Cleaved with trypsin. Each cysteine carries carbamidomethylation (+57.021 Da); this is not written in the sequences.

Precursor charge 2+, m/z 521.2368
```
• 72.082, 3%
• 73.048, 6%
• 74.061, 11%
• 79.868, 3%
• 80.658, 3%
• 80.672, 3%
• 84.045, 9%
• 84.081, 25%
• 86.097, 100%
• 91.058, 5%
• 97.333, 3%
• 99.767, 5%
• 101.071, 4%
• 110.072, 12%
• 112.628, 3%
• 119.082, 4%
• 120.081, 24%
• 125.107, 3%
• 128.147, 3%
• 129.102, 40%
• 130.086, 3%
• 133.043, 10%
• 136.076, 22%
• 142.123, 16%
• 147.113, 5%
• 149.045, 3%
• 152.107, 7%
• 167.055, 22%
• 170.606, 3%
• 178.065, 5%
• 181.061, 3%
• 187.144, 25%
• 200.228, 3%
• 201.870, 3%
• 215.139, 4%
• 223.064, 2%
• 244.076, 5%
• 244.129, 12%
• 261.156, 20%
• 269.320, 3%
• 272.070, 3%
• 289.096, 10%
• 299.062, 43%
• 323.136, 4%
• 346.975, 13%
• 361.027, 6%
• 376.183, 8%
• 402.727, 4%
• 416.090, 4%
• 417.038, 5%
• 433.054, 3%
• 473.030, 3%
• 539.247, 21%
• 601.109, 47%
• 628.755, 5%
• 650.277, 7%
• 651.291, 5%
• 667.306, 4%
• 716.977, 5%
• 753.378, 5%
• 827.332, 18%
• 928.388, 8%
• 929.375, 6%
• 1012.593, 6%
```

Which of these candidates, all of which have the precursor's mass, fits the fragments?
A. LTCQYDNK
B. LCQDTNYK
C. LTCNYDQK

A
b and y ions matched to peaks: 8 for A, 2 for B and 5 for C.

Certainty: 0.99
Marked peaks:
- 74.061: immonium T
- 84.045: immonium Q-NH3
- 84.081: immonium K-NH3
- 86.097: immonium L/I
- 101.071: immonium Q
- 129.102: y1-H2O
- 130.086: y1-NH3
- 133.043: immonium C(cam)
- 136.076: immonium Y
- 147.113: y1
- 187.144: a2
- 215.139: b2
- 244.129: y2-NH3
- 261.156: y2
- 376.183: y3
- 539.247: y4
- 650.277: y5-NH3
- 667.306: y5
- 827.332: y6
- 928.388: y7